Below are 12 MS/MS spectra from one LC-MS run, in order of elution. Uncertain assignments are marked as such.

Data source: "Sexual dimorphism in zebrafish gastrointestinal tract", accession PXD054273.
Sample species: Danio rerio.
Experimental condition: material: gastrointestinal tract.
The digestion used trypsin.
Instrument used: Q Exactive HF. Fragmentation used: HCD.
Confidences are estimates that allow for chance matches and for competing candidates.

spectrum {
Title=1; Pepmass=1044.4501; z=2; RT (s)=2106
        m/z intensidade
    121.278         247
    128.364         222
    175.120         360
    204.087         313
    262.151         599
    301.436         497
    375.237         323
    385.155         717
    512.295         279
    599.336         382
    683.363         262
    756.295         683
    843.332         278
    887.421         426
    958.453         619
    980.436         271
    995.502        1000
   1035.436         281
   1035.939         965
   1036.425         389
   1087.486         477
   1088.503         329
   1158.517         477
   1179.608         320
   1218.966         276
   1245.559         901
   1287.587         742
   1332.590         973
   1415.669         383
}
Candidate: C(cam)LQ(-nh3)ENQSSAEAC(cam)QSHLSR (tentative); or C(cam)LQEN(-nh3)QSSAEAC(cam)QSHLSR (doubtful)
Observed mass: 2086.886 Da
Annotation (first sequence):
y1+ 175.120
y2+ 262.151
y3+ 375.237
b3+ 385.155
y4+ 512.295
y5+ 599.336
b6+ 756.295
b7+ 843.332
y7+ 887.421
y8+ 958.453
prec-H2O++ 1035.436
prec-NH3++ 1035.939
y9+ 1087.486
y10+ 1158.517
y11+ 1245.559
y12+ 1332.590

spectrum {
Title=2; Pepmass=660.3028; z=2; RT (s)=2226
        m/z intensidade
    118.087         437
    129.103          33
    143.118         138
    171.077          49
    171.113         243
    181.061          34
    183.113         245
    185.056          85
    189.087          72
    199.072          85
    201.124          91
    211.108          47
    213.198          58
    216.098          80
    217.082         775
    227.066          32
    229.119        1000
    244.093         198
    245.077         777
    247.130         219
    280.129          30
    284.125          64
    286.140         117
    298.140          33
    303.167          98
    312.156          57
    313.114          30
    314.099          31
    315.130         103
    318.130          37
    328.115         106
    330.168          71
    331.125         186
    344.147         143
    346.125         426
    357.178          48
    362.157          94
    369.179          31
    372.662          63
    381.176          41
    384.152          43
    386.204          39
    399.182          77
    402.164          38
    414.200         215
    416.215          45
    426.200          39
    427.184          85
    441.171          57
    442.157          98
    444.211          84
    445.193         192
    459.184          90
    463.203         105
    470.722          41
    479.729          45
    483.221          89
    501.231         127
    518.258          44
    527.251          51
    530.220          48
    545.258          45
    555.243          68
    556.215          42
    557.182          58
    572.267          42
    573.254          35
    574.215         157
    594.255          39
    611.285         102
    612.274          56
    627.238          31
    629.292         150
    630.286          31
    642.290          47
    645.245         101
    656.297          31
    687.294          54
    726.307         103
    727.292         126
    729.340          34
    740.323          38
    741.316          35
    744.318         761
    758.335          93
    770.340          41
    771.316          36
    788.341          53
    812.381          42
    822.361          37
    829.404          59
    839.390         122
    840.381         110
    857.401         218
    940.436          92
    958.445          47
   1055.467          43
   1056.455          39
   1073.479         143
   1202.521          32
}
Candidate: VADQSQDITDEV (confident)
From protein: Transmembrane 4 L six family member 4 (tm4sf4, Q6DBQ4)
Observed mass: 1318.591 Da
Annotation:
y1+ 118.087
a2+ 143.118
b2+ 171.113
internal TD-CO 189.087
internal TD-H2O 199.072
internal QS 216.098
internal TD 217.082
internal DE-H2O 227.066
y2-H2O+ 229.119
internal DQ 244.093
internal DE 245.077
y2+ 247.130
b3+ 286.140
internal DIT-H2O 312.156
internal DQS-H2O 313.114
internal ADQ 315.130
internal TDE-H2O 328.115
internal DIT 330.168
internal DQS 331.125
y3-H2O+ 344.147
internal TDE 346.125
internal QDI 357.178
y3+ 362.157
a4+ 386.204
internal ADQS 402.164
b4+ 414.200
internal SQDI 444.211
y4-H2O+ 445.193
internal DQSQ 459.184
y4+ 463.203
b5-H2O+ 483.221
b5+ 501.231
b6-H2O+ 611.285
b6+ 629.292
b7-H2O+ 726.307
b7-NH3+ 727.292
b7+ 744.318
a8+ 829.404
b8-H2O+ 839.390
b8-NH3+ 840.381
b8+ 857.401
b9-H2O+ 940.436
b9+ 958.445
b10-H2O+ 1055.467
b10-NH3+ 1056.455
b10+ 1073.479
b11+ 1202.521

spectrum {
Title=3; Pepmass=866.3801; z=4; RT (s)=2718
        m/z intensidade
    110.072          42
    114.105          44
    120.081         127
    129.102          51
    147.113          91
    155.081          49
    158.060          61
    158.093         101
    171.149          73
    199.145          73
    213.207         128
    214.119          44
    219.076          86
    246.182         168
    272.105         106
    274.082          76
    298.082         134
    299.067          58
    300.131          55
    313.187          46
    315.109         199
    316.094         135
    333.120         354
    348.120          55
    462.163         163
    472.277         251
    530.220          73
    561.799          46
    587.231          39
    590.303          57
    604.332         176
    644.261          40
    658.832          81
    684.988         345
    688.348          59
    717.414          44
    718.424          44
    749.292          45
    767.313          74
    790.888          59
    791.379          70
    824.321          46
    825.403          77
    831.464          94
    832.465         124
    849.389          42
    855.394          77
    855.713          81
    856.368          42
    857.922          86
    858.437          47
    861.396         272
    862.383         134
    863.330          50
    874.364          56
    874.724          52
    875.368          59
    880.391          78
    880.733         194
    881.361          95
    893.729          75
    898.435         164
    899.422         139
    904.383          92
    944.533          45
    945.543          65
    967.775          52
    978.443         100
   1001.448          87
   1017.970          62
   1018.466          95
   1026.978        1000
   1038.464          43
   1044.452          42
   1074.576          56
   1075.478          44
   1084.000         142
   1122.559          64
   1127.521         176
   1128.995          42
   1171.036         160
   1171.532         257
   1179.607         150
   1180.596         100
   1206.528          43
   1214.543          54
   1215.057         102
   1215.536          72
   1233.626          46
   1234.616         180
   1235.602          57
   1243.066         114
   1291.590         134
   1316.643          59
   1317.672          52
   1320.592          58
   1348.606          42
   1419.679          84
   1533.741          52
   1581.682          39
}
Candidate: NW(diox)ETGFGGPGSSSNPC(cam)SQTYHGPSIHSEPEVK (fairly confident)
From protein: Carboxypeptidase A1 (cpa1, Q4VBJ2)
Observed mass: 3461.491 Da
Annotation:
imm. H 110.072
imm. F 120.081
y1-H2O+ 129.102
y1+ 147.113
internal GP 155.081
y2+ 246.182
b2-H2O+ 315.109
b2-NH3+ 316.094
b2+ 333.120
internal W(diox)E 348.120
b3+ 462.163
y4+ 472.277
internal PGSSSN 530.220
y10++ 561.799
y11++ 590.303
y12++ 658.832
y18+++ 684.988
y6+ 688.348
b6-H2O+ 749.292
b6+ 767.313
y14++ 790.888
b7+ 824.321
y7+ 825.403
y24+++ 861.396
b8-H2O+ 863.330
y25+++ 880.391
y25+++ isotope 880.733
y16++ 898.435
y26+++ 899.422
y17++ 978.443
y18-H2O++ 1017.970
y18-NH3++ 1018.466
y18++ 1026.978
y19-NH3++ 1075.478
y19++ 1084.000
y10+ 1122.559
y20++ 1127.521
y21++ 1171.036
y21++ isotope 1171.532
y11+ 1179.607
y22++ 1214.543
y23++ 1243.066
y24++ 1291.590
y12+ 1316.643
y26++ 1348.606

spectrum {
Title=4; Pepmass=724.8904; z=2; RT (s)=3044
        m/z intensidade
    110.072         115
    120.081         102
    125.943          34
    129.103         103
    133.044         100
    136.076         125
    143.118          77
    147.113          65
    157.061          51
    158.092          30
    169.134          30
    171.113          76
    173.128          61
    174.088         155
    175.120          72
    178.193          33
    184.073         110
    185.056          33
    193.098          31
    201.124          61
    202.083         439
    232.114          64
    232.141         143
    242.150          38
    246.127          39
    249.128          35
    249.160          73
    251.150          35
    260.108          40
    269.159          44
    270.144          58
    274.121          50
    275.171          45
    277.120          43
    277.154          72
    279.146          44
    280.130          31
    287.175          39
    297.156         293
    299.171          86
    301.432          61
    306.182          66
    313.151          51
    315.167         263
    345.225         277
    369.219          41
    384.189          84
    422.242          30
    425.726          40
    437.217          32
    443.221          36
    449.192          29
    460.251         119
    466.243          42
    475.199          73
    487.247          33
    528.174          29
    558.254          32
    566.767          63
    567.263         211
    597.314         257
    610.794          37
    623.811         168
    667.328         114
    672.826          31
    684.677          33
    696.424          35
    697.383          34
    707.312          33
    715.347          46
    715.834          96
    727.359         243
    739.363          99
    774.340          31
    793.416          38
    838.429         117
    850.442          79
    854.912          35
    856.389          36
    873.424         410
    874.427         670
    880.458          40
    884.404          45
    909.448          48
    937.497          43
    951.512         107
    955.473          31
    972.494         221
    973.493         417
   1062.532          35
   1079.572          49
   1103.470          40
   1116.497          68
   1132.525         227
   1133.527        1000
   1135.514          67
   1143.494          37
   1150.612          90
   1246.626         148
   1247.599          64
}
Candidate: GIQAQLVTTDFQK (fairly confident)
From protein: Proteasome subunit beta (psmb3, Q7ZUJ8)
Observed mass: 1447.766 Da
Annotation:
imm. F 120.081
y1-H2O+ 129.103
a2+ 143.118
y1+ 147.113
b2+ 171.113
y2+ 275.171
b3+ 299.171
y3+ 422.242
y6+ 739.363
y7+ 838.429
y8+ 951.512
y9+ 1079.572
y10+ 1150.612

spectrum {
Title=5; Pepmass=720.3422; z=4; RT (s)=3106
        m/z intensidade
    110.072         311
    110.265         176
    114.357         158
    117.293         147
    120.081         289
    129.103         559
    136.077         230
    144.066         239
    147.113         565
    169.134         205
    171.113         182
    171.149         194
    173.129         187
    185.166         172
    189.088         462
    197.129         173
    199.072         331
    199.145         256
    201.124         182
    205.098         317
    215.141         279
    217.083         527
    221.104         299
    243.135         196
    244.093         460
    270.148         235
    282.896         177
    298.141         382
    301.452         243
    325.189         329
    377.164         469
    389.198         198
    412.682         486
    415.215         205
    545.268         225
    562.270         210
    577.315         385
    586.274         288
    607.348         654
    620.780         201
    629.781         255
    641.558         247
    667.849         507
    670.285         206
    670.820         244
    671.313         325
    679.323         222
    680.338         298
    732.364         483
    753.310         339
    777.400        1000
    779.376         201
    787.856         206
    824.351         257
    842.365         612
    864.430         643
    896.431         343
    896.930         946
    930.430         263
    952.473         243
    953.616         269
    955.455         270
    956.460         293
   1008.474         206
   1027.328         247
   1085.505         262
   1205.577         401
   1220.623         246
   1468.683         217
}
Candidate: SHTDTQTALEPVQSC(cam)GWLSPPNHGQK isolated at M+3 (fairly confident)
From protein: Sushi domain-containing protein 2 isoform X1 (susd2, A0AC58JNN6)
Observed mass: 2877.340 Da (M+3 peak)
Annotation:
imm. H 110.072
y1-H2O+ 129.103
y1+ 147.113
internal PVQ 325.189
b7-H2O++ 377.164
y7++ 389.198
b8-H2O++ 412.682
b6+ 670.285
y6+ 680.338
b7-H2O+ 753.310
y7+ 777.400
b8-H2O+ 824.351
b8+ 842.365
y8+ 864.430
y16++ 896.431
y16++ isotope 896.930
b9+ 955.455
b9+ isotope 956.460
y18-H2O++ 1008.474
y11+ 1220.623

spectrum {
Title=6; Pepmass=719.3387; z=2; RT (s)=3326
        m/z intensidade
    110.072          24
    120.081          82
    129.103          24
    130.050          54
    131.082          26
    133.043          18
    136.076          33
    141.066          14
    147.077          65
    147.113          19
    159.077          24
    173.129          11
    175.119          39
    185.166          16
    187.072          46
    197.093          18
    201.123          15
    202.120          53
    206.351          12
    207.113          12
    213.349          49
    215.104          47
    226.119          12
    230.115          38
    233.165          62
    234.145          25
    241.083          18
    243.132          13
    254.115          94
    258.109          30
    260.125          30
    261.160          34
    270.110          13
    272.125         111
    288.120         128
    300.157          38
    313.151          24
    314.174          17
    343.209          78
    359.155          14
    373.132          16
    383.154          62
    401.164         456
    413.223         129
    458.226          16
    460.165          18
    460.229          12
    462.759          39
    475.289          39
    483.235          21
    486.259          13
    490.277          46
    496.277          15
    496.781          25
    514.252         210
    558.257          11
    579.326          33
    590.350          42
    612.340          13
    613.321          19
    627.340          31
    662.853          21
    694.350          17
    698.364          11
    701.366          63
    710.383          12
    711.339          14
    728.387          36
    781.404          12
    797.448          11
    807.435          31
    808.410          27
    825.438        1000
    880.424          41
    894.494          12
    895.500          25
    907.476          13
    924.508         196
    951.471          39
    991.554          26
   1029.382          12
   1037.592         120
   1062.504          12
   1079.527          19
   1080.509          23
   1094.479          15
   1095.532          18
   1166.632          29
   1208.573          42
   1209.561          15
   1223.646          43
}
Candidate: (cam)-TAEQAWDYLQR (tentative)
Observed mass: 1436.663 Da
Annotation:
a1+ 131.082
imm. Y 136.076
b1+ 159.077
y1+ 175.119
a2+ 202.120
b2+ 230.115
b3+ 359.155
b5+ 558.257
y4+ 579.326
y5+ 694.350
y6+ 880.424
y7+ 951.471
y8-NH3+ 1062.504
y8+ 1079.527
y9+ 1208.573

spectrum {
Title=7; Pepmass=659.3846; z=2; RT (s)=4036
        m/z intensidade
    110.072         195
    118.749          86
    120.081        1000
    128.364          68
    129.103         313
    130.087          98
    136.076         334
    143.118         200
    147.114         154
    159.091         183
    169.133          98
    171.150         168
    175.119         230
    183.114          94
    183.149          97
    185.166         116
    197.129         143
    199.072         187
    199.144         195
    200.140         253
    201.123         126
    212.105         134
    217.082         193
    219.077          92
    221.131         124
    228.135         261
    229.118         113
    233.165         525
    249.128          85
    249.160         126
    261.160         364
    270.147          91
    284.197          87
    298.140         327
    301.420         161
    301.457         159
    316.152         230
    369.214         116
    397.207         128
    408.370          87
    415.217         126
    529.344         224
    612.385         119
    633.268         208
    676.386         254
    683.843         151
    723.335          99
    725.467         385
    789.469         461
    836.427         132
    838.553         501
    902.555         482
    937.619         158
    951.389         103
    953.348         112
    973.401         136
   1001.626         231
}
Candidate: ESVVIIM(ox)GALLR isolated at M+1 (confident)
From protein: Microsomal triglyceride transfer protein large subunit (mttp, A0A0R4IVV0)
Observed mass: 1316.755 Da (M+1 peak)
Annotation:
y1+ 175.119
b2-H2O+ 199.072
b2+ 217.082
b3-H2O+ 298.140
b3+ 316.152
b4-H2O+ 397.207
b4+ 415.217
y5+ 529.344
y6-CH4SO+ 612.385
y6+ 676.386
y7-CH4SO+ 725.467
y7+ 789.469
y8-CH4SO+ 838.553
y8+ 902.555
y9-CH4SO+ 937.619
y9+ 1001.626

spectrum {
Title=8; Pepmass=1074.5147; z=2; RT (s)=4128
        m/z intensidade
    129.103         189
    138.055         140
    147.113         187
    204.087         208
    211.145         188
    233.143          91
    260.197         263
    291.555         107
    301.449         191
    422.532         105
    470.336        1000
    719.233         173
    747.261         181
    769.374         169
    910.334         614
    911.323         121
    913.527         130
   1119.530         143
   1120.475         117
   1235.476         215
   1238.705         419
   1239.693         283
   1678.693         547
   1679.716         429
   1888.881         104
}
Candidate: M(ox)SE(-h2o)ESNAYPIDQISDPIIK (doubtful); or M(ox)SEE(-h2o)SNAYPIDQISDPIIK (doubtful); or M(ox)S(-h2o)EESNAYPIDQISDPIIK (doubtful); or M(ox)SEES(-h2o)NAYPIDQISDPIIK (doubtful)
Observed mass: 2147.015 Da
Annotation (first sequence):
y1-H2O+ 129.103
y1+ 147.113
internal PI 211.145
y2+ 260.197
y4+ 470.336
b7+ 747.261
b8+ 910.334
y8+ 913.527
b10+ 1120.475
b11+ 1235.476
y11+ 1238.705
b15+ 1678.693

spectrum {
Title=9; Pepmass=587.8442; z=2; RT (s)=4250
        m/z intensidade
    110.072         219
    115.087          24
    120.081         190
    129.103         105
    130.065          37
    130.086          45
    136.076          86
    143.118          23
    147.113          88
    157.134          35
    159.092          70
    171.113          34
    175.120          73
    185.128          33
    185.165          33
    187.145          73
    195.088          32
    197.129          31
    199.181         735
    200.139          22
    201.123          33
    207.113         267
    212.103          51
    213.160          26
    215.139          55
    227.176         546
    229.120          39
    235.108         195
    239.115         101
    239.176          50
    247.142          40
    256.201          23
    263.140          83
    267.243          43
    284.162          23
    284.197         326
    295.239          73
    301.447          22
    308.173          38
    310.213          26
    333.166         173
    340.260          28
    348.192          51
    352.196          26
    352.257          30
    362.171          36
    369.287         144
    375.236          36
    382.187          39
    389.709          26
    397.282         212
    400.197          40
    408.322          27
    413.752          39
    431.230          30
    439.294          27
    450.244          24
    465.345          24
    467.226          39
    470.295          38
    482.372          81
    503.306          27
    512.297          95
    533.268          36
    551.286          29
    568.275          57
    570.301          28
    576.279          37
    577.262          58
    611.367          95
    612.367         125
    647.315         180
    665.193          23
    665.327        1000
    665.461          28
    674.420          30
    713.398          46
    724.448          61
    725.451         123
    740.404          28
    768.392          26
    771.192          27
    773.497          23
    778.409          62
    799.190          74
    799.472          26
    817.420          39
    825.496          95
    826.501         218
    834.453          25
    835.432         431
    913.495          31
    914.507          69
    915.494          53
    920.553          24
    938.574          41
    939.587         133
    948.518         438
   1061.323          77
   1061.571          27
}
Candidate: SFLTLVHSLR isolated at M+2 (leaning)
Observed mass: 1173.674 Da (M+2 peak)
Annotation:
imm. H 110.072
imm. F 120.081
y1+ 175.120
a2+ 207.113
b2+ 235.108
b3+ 348.192
y3+ 375.236
b4-H2O+ 431.230
y4+ 512.297
y5+ 611.367
y5+ isotope 612.367
y6+ 724.448
y6+ isotope 725.451
y7+ 825.496
y7+ isotope 826.501
y8+ 938.574

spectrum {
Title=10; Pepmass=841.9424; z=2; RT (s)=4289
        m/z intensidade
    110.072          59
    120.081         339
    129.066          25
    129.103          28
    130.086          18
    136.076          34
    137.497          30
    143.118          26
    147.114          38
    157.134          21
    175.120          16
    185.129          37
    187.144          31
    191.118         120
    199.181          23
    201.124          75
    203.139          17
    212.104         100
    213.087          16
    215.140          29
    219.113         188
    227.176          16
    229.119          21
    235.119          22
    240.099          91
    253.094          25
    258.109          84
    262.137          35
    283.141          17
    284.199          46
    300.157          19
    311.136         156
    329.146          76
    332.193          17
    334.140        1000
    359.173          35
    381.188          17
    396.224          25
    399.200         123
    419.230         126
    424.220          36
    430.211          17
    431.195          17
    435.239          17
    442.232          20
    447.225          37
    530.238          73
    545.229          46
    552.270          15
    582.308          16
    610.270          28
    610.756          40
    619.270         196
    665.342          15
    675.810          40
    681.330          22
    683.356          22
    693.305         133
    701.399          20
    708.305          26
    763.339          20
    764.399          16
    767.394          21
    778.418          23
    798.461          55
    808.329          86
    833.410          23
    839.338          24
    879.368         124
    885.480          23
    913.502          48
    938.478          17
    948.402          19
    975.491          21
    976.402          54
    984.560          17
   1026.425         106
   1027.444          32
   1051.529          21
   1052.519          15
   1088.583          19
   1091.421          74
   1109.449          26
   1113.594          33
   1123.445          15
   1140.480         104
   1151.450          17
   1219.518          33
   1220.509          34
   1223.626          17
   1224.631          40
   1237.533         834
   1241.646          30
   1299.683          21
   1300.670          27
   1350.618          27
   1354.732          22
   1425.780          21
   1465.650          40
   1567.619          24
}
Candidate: EQALQEVSPHLFTIA (confident)
Observed mass: 1681.870 Da
Annotation:
imm. H 110.072
imm. F 120.081
y2-H2O+ 185.129
y2+ 203.139
b2-H2O+ 240.099
b2+ 258.109
b3-H2O+ 311.136
b3+ 329.146
b4-H2O+ 424.220
b4+ 442.232
b5-H2O+ 552.270
b6-H2O+ 681.330
y6+ 701.399
y7+ 798.461
y8+ 885.480
y9+ 984.560
y10+ 1113.594
y11-H2O+ 1223.626
y11-NH3+ 1224.631
y11+ 1241.646
y12+ 1354.732
y13+ 1425.780

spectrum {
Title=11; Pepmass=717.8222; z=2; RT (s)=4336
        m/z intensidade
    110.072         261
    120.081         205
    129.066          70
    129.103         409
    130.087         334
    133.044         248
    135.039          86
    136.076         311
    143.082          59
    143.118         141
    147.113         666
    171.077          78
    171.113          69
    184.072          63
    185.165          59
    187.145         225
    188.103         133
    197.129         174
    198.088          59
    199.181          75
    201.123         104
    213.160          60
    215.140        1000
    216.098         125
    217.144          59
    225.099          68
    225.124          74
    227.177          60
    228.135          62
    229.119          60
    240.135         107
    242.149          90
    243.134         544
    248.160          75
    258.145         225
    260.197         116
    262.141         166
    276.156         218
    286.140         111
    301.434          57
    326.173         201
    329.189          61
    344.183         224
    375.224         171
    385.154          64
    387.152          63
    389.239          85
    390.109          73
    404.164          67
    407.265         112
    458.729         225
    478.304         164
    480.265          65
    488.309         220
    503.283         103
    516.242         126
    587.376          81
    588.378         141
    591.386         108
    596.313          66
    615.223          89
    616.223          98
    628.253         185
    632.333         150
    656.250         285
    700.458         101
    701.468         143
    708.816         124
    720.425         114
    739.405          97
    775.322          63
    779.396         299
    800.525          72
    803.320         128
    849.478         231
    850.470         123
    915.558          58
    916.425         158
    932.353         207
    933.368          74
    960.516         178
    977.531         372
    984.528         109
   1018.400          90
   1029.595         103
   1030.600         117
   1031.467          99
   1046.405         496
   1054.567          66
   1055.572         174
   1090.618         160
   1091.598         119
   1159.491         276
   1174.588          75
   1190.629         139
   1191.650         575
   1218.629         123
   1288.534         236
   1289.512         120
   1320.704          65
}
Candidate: C(pyrocam)FLDHFENLEK (leaning)
Observed mass: 1433.630 Da
Annotation:
imm. H 110.072
imm. F 120.081
y1-H2O+ 129.103
y1-NH3+ 130.087
y1+ 147.113
y2-H2O+ 258.145
y2+ 276.156
y3+ 389.239
b3+ 404.164
y7++ 458.729
y4+ 503.283
y8++ 516.242
a5+ 628.253
y5+ 632.333
b5+ 656.250
prec-H2O++ 708.816
a6+ 775.322
y6+ 779.396
b6+ 803.320
b7+ 932.353
b8+ 1046.405
b9+ 1159.491
b10+ 1288.534

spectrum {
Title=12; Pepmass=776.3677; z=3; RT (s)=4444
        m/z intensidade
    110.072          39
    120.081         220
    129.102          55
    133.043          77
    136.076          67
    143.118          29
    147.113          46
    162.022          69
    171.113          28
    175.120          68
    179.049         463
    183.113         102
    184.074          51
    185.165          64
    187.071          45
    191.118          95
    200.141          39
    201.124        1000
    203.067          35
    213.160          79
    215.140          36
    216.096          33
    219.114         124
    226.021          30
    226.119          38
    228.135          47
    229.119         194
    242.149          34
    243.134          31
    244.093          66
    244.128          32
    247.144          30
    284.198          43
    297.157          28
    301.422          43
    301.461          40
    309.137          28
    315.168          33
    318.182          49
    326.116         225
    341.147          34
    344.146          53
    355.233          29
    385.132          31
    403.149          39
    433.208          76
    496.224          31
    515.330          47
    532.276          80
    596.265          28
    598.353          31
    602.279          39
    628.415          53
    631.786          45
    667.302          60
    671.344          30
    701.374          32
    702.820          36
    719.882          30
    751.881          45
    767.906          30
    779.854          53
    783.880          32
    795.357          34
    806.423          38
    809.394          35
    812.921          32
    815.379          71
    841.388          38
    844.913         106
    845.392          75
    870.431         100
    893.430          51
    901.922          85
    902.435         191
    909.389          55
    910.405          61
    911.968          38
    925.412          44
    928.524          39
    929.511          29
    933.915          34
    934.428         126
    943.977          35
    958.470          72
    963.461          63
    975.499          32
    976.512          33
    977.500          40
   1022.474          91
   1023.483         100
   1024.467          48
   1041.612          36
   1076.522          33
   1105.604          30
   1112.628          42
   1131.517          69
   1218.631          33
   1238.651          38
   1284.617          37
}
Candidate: AFVDVNEEGTEAAAATAAIVAFC(cam) (fairly confident)
From protein: Leukocyte elastase inhibitor isoform X1 (serpinb1, A0AC58I2K6)
Observed mass: 2326.081 Da
Annotation:
imm. F 120.081
imm. C(cam) 133.043
y1+ 179.049
a2+ 191.118
b2+ 219.114
b3+ 318.182
y2+ 326.116
b4+ 433.208
y4+ 496.224
b5+ 532.276